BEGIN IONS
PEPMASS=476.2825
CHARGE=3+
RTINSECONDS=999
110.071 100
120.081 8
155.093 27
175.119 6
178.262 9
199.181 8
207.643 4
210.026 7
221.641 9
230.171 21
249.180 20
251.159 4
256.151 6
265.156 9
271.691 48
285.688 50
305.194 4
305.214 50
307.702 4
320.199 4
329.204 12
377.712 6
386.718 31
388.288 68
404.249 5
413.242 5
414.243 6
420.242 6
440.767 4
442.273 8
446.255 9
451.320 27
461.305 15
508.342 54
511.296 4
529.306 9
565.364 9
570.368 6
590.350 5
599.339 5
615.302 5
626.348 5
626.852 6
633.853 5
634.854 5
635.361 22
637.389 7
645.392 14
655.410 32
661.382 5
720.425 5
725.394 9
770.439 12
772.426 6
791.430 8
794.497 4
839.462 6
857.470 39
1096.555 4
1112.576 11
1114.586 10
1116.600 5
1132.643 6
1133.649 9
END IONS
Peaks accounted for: 451.32 (y1) | 508.34 (y2) | 655.41 (y3) | 770.44 (y4) | 857.47 (y5) | 645.39 (y6 2+) | 570.37 (b2) | 285.69 (b2 2+) | 329.20 (b3 2+) | 772.43 (b4) | 386.72 (b4 2+) | 839.46 (y5-H2O) | 320.20 (b3-H2O 2+) | 377.71 (b4-H2O 2+) | 110.07 (imm. H) | 120.08 (imm. F) | 305.21 (tag ion)
Possible peptides: {"HK[TMTpro]SDFGK[TMTpro]": "99%"}
Modified residues: a TMTpro tag on K2 and a TMTpro tag on K7
Mass error: +2.2 ppm
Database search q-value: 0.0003
From protein: Calreticulin (Calr, P14211)
Protein positions: 42-48
Residues the ladder does not order: none

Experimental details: Taxon: Mus musculus. The sample: material: heart. Cleavage enzyme: trypsin. Fragmentation: HCD; instrument: Orbitrap Fusion Lumos.